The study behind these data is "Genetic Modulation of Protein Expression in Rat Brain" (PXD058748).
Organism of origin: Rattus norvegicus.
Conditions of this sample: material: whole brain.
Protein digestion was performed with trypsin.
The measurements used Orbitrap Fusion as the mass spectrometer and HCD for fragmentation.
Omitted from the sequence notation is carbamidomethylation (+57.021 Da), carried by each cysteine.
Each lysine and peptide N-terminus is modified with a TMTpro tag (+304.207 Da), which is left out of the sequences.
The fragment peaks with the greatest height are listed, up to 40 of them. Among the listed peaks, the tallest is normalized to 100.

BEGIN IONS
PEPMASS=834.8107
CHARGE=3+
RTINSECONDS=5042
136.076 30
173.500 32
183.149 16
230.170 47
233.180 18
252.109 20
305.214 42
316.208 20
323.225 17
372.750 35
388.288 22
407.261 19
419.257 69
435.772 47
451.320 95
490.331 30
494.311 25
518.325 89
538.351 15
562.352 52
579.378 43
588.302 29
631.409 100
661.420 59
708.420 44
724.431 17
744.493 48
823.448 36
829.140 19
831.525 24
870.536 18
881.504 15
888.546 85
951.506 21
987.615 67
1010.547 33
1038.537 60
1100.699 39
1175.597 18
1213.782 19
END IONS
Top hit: NVLLSGVLLNHSQDEQK
Confidence in the match: firm
PTMs: only the fixed ones; Molecular formula: C97[13C]14H186N26[15N]4O34; Calculated mass: 2501.4099 Da; Precursor mass error: +0.2 ppm; Explained intensity: 71%; Bond coverage: 16 of 16; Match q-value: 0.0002; From protein: D-ribitol-5-phosphate cytidylyltransferase (Crppa, Q5S6T3); Stretches of unproven order: none
Annotation: {"252.11": "NH internal", "305.21": "cleaved tag", "419.26": "b1", "451.32": "y1", "490.33": "a2", "518.33": "b2", "562.35": "y2-NH3", "579.38": "y2", "588.30": "y7^2", "631.41": "b3", "708.42": "y3", "724.43": "b11-NH3^2", "744.49": "b4", "823.45": "y4", "829.14": "p-NH3^3", "831.53": "b5", "870.54": "b6-H2O", "888.55": "b6", "951.51": "y5", "987.62": "b7", "1038.54": "y6", "1100.70": "b8", "1175.60": "y7", "1213.78": "b9"}